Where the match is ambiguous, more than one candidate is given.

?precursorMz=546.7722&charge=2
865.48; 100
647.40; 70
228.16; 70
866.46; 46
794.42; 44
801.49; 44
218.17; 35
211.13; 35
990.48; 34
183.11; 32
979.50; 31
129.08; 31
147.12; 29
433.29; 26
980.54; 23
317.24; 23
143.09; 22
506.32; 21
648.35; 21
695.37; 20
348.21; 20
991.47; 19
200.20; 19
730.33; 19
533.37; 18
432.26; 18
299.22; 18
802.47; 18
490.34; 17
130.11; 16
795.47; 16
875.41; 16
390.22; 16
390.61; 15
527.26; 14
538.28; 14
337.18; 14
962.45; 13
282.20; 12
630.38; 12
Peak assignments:
y1 147.12
y2 218.17
y3 317.24
y4 432.26
y5 533.37
y6 647.40
y7 794.42
y8 865.48
y8++ 433.29
y9 979.50
y9++ 490.34
b2 228.16
b3 299.22
b8 875.41
y1-H2O 129.08
y6-NH3 630.38
y9-NH3 962.45
b2-NH3 211.13
b3-NH3 282.20
a2 or y2-H2O 200.20
y6 M+1 648.35
y7 M+1 795.47
y8 M+1 866.46
y9 M+1 980.54
Best hit: LNAM[Oxidation]NTDVAK
Conf.: 99%
Modified residues: oxidation on M4
Bond coverage: 9 of 9
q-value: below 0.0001
From protein: Enoyl-CoA hydratase/isomerase (Nmar_1308, A9A2G5)
Neutral mass: 1091.530 Da

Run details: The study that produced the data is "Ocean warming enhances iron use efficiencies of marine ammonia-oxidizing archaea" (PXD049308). This sample is of Nitrosopumilus maritimus SCM1 origin. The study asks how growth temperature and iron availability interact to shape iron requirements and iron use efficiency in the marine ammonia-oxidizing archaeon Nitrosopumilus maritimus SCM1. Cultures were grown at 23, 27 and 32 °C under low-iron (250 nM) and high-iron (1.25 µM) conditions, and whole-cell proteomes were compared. Conditions of this sample: strain: SCM1; material: whole cells; medium: trace metal clean medium with 1 mM ammonia. Digestion protease: trypsin. Recorded on Orbitrap Fusion. Expect fragment mass errors of up to 0.5 m/z.